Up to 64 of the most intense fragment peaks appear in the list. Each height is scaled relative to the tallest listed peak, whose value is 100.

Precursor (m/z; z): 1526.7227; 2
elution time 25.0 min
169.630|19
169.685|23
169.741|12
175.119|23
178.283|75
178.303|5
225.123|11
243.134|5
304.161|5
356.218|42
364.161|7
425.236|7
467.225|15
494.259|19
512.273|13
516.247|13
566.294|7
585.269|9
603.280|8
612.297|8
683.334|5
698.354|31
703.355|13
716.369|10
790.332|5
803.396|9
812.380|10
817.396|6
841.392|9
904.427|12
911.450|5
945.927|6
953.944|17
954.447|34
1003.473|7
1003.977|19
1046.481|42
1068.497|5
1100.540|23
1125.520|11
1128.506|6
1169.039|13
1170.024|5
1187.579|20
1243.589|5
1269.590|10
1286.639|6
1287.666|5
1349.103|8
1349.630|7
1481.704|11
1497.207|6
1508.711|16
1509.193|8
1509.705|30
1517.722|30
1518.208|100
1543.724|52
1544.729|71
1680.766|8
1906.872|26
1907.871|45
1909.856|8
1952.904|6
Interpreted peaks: y1 (175.119); y2 (304.161); int(PEH) (364.161); y3 (467.225); y4 (566.294); y5 (703.355); y6 (817.396); y7 (904.427); y16(2+) (953.944); y16(2+) isotope (954.447); y17(2+) (1003.473); y9 (1100.540); y10 (1187.579); b11 (1243.589); y11 (1286.639); a13 (1481.704); b13 (1509.705); precursor-18(2+) (1517.722); precursor-17(2+) (1518.208); y13 (1543.724); y13 isotope (1544.729); y14 (1680.766); y16 (1906.872); y16 isotope (1907.871); b17 (1952.904)
Possible sequences: {"(carb)-SLIC(cam)SISNEVPEHPC(cam)VSPVSNHVYER": "40%"}
Observed mass: 3051.431 Da

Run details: The sample material stems from Mus musculus. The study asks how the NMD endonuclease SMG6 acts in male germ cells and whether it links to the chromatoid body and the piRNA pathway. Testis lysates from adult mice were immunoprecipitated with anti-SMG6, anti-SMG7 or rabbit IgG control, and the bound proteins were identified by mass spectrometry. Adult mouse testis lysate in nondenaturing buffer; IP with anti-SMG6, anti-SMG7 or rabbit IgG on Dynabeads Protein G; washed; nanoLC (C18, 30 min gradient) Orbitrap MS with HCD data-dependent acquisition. Proteolysis was carried out with trypsin. Data were collected with HCD fragmentation on LTQ Orbitrap Elite.